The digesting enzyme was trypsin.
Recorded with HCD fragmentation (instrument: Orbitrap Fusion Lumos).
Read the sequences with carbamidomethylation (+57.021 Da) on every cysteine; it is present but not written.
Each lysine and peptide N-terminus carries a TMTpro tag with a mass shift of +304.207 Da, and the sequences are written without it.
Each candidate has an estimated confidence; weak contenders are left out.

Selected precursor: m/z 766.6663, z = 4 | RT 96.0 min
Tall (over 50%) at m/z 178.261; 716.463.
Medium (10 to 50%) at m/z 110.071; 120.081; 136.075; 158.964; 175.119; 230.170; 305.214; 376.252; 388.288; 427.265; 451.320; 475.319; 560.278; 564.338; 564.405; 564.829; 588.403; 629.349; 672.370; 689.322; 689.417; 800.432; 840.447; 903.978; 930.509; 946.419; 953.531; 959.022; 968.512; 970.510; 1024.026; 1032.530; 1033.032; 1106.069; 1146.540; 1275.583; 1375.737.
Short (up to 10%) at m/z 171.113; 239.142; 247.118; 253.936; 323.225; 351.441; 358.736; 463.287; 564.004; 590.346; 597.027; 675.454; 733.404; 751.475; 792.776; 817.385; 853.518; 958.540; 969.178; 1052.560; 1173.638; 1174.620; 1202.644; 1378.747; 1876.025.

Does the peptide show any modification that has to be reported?
No, there is none to report.

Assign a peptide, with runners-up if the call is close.
AVIQHFQEKVESLEQEAANER
Estimated confidence: very high

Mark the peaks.
- y1 +R, 175.12
- y5, 560.28
- y6 +E, 689.32
- y7 +Q, 817.39
- y8 +E, 946.42
- y10 +SL, 1146.54
- y11 +E, 1275.58
- y13++ +KV, 903.98
- y15++ +QE, 1032.53
- y16++ +F, 1106.07
- b1 +A, 376.25
- b2 +V, 475.32
- b3 +I, 588.40
- b4 +Q, 716.46
- b5 +H, 853.52
- b5++, 427.27
- b7++ +FQ, 564.83
- b8++ +E, 629.35
- b9+++ +K, 564.00
- b10+++ +V, 597.03
- y15-NH3++, 1024.03
- immonium H, 110.07
- immonium F, 120.08
- intact tag, 305.21
- b9+++ iso1, 564.34
- y15++ iso1, 1033.03

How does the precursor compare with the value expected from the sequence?
From the calculated m/z, 766.6643, an error of +2.6 ppm follows.

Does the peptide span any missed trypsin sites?
No cut occurred after K9, so the count is 1.

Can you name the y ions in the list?
y1, y5, y6, y7, y8, y10, y11, y13, y15 and y16.

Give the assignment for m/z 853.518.
At m/z 853.518 the ion is b5, which denotes the first 5 residues (AVIQH), charge 1+.